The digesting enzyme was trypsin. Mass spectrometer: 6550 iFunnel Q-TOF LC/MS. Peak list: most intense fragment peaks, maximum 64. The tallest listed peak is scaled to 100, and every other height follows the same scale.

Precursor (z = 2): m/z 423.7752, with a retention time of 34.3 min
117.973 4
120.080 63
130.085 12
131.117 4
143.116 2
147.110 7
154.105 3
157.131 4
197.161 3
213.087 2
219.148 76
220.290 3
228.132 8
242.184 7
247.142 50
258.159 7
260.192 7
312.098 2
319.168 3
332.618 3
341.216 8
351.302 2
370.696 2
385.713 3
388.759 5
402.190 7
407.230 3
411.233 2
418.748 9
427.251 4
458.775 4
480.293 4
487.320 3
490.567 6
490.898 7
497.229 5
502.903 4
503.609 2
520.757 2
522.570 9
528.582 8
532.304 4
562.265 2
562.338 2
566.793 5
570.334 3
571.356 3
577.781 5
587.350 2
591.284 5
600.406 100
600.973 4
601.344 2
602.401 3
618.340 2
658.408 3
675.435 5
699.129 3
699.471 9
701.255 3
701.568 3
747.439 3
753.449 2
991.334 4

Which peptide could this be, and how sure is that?
FVLNLIK (high)

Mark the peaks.
147.110 → y1
260.192 → y2
487.320 → y4
600.406 → y5
699.471 → y6
247.142 → b2
587.350 → b5
130.085 → y1-NH3
242.184 → y2-H2O
219.148 → a2
228.132 → internal LN
341.216 → internal LNL
120.080 → immonium F

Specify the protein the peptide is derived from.
Ribosome biogenesis protein BRX1 homolog (BRIX1, Q8TDN6), residues 236 to 242.

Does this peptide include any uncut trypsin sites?
No.

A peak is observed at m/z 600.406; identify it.
m/z 600.406 is labelled y5, which refers to the last 5 residues (LNLIK), charge 1+.

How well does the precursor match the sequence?
The calculated m/z comes out at 423.7760, for an error of -1.9 ppm.